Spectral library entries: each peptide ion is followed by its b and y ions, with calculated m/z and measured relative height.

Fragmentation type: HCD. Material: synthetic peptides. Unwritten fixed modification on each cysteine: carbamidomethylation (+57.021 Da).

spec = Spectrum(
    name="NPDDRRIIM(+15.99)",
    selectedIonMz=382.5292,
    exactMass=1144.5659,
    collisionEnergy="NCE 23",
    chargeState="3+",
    peaks={166.053: (302, "y1"), 212.103: (10, "b2"), 279.137: (14, "y2"), 327.130: (12, "b3"), 352.715: (69, "y5^2"), 410.229: (162, "y6^2"), 467.742: (175, "y7^2"), 490.767: (36, "b8^2"), 516.269: (999, "y8^2")}
)

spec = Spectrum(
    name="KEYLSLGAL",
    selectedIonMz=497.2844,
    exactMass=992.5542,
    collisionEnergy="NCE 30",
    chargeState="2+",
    peaks={132.102: (999, "y1"), 203.139: (318, "y2"), 258.145: (123, "b2"), 260.160: (122, "y3"), 311.166: (30, "b5^2"), 367.708: (27, "b6^2"), 373.245: (46, "y4"), 396.219: (121, "b7^2"), 421.208: (61, "b3"), 431.737: (12, "b8^2"), 460.277: (45, "y5"), 534.292: (144, "b4"), 573.361: (9, "y6"), 621.324: (224, "b5"), 734.408: (169, "b6"), 736.424: (6, "y7"), 791.430: (676, "b7"), 862.467: (642, "b8")}
)

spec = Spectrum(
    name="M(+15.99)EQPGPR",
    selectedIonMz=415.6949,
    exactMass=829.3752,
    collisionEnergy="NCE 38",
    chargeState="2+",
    peaks={175.119: (211, "y1"), 329.193: (114, "y3"), 426.246: (999, "y4"), 554.305: (101, "y5"), 683.347: (77, "y6")}
)

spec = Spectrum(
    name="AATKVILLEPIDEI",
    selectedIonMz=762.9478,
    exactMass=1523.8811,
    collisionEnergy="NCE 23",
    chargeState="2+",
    peaks={132.102: (18, "y1"), 143.081: (7, "b2"), 244.129: (11, "b3"), 261.145: (63, "y2"), 372.224: (17, "b4"), 376.171: (158, "y3"), 470.297: (29, "b9^2"), 471.293: (77, "b5"), 489.255: (13, "y4"), 518.824: (75, "b10^2"), 575.366: (21, "b11^2"), 584.377: (332, "b6"), 586.308: (999, "y5"), 632.879: (39, "b12^2"), 691.911: (13, "y12^2"), 697.461: (254, "b7"), 715.351: (585, "y6"), 810.545: (870, "b8"), 828.435: (94, "y7"), 939.587: (916, "b9"), 941.519: (155, "y8"), 1036.640: (12, "b10"), 1054.603: (25, "y9"), 1149.724: (212, "b11"), 1153.672: (6, "y10"), 1264.751: (94, "b12"), 1281.766: (8, "y11"), 1393.794: (31, "b13")}
)

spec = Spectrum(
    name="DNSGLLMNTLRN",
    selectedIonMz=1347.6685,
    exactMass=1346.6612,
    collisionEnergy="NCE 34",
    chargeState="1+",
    peaks={230.077: (22, "b2"), 289.162: (44, "y2"), 374.131: (114, "b4"), 402.246: (113, "y3"), 487.215: (220, "b5"), 503.294: (75, "y4"), 600.299: (292, "b6"), 617.337: (54, "y5"), 731.339: (132, "b7"), 748.377: (49, "y6"), 845.382: (25, "b8"), 861.461: (37, "y7"), 946.430: (42, "b9"), 1031.567: (56, "y9"), 1118.599: (170, "y10"), 1215.615: (540, "b11"), 1232.642: (999, "y11")}
)

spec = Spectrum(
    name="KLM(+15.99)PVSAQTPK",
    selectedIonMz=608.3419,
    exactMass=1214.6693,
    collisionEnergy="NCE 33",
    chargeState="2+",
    peaks={147.113: (109, "y1"), 242.186: (77, "b2"), 244.166: (710, "y2"), 345.213: (134, "y3"), 372.210: (37, "b7^2"), 389.222: (200, "b3"), 414.235: (55, "y8^2"), 473.272: (49, "y4"), 486.763: (19, "b9^2"), 487.752: (106, "y9^2"), 544.309: (62, "y5"), 585.343: (56, "b5"), 631.341: (182, "y6"), 672.375: (49, "b6"), 730.409: (77, "y7"), 743.412: (80, "b7"), 827.462: (999, "y8"), 871.471: (84, "b8"), 972.518: (141, "b9"), 974.498: (167, "y9"), 1069.571: (15, "b10"), 1087.582: (67, "y10")}
)